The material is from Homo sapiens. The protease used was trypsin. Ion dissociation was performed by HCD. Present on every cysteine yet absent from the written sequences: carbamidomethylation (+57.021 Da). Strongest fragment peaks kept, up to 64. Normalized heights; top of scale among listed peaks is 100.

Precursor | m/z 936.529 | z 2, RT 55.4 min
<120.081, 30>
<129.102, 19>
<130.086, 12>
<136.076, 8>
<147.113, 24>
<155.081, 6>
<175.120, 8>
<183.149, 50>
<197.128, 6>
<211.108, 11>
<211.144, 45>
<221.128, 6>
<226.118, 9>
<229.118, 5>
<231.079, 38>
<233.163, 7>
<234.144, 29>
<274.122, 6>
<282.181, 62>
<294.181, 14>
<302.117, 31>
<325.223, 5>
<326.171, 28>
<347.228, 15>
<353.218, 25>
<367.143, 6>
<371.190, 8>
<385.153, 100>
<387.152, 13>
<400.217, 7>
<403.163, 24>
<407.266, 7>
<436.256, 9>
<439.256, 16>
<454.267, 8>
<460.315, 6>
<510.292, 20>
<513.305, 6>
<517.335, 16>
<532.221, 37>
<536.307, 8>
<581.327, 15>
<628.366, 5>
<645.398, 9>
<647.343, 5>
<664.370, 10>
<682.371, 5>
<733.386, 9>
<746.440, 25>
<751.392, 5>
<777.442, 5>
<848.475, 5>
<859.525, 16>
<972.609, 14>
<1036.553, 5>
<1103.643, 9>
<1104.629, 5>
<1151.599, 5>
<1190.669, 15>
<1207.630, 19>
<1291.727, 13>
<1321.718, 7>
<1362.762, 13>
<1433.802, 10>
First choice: (ac)-SVPLAATSMLITQGLISK [99%]
Modifications: acetylation on the N-terminus | Molecular formula: C83H146N20O26S | Matched intensity: 46% | Bonds covered: 16 of 17 | From protein: OCIA domain-containing protein 1 (OCIAD1, Q9NX40) | Location: 47-64 | Taxon: Homo sapiens | Neutral mass: 1871.043 Da
Fragment ions: 129.10 y1-H2O, 130.09 y1-NH3, 147.11 y1, 211.11 b2-H2O, 229.12 b2, 234.14 y2, 282.18 PLA internal, 326.17 b3, 347.23 y3, 353.22 PLAA internal, 400.22 ITQG internal, 439.26 b4, 454.27 PLAAT internal, 460.32 y4, 510.29 b5, 517.34 y5, 581.33 b6, 628.37 y6-NH3, 645.40 y6, 664.37 b7-H2O, 682.37 b7, 746.44 y7, 751.39 b8-H2O, 859.53 y8, 972.61 y9, 1103.64 y10, 1190.67 y11, 1291.73 y12, 1362.76 y13, 1433.80 y14